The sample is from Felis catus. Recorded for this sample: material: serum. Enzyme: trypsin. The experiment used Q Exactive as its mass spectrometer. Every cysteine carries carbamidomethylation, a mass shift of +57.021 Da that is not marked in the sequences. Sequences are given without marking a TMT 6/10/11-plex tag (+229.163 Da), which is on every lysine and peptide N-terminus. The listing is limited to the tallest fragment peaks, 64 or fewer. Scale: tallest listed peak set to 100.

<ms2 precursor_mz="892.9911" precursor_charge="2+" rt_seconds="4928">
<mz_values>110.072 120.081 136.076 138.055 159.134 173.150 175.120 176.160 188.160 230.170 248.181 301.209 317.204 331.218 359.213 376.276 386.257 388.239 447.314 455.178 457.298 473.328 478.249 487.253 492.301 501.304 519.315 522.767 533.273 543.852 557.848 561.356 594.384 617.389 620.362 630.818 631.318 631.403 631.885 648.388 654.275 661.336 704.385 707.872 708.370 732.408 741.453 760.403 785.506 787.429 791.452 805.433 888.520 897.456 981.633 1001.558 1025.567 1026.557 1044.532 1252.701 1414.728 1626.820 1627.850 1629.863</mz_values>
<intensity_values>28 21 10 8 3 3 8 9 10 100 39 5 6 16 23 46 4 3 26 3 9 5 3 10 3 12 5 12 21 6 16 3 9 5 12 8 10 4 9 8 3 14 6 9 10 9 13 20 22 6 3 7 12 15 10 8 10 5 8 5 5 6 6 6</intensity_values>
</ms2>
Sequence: TSDQVHFFFAK (confidence 0.99)
Formula: C79[13C]8H127N17[15N]2O21
Precursor error: +0.8 ppm
Share of listed intensity explained: 50%
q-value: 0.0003
Protein's organism: Felis catus
Interpreted peaks:
ion	m/z
immonium H	110.072
immonium F	120.081
cleaved tag	230.170
b(1)	331.218
y(1)	376.276
y(2)	447.314
b(7)^2+	522.767
b(3)	533.273
y(3)	594.384
b(4)	661.336
a(5)	732.408
y(4)	741.453
b(5)	760.403
y(5)	888.520
b(6)	897.456
y(6)	1025.567
b(7)	1044.532
y(8)	1252.701